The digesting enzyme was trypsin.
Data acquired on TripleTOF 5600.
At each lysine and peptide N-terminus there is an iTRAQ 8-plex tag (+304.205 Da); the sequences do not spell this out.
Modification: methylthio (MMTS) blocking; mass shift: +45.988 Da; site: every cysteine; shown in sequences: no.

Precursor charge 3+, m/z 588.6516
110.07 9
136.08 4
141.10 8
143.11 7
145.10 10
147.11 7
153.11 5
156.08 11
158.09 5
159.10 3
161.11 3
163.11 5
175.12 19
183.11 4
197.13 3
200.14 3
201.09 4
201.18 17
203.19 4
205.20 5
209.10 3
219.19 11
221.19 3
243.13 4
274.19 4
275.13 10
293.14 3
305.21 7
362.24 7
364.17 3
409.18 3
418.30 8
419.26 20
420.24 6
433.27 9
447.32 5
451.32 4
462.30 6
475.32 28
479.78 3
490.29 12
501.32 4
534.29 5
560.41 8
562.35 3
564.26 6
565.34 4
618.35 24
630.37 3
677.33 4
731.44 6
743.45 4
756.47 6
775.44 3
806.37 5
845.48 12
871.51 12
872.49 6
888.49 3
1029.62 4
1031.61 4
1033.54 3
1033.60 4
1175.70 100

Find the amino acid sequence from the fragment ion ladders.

The neutral mass calculated from the precursor m/z 588.6516 and charge 3+ is 1762.933 Da.

For the y series, read from the C-terminus and start from water plus a proton (19.018):
y1 156.08: +137.06 = H
y2 293.14: +137.06 = H
y3 364.17: +71.03 = A
y5 564.26: +200.09 = possibly A + E
y6 677.33: +113.07 = L/I
y7 806.37: +129.04 = E
Mass difference, last y ion to MH+: 957.57 = a gap, not read here

Reading the b ions from the N-terminus, with a proton (1.007) as the start:
b1 419.26: +418.25 = N with the terminal +304.21
b2 490.29: +71.03 = A
b3 618.35: +128.06 = Q
b4 731.44: +113.09 = L/I
b5 845.48: +114.04 = N

The complement of y 806.37 lies 113.10 from b 845.48: L/I

These singly charged ions give only part of the sequence: NAQLNLEL<gap 200.09>AHH. L is written for L/I.

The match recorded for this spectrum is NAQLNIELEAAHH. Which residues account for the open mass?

200.09: EA, 200.080 by calculation
Peptide mass: 1762.927 Da (calculated).

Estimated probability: 99%
Assignments: 110.07 -> imm. H, 156.08 -> y1, 293.14 -> y2, 305.21 -> tag ion, 364.17 -> y3, 409.18 -> EAAH internal, 419.26 -> b1, 462.30 -> a2, 490.29 -> b2, 564.26 -> y5, 618.35 -> b3, 677.33 -> y6, 731.44 -> b4, 806.37 -> y7, 845.48 -> b5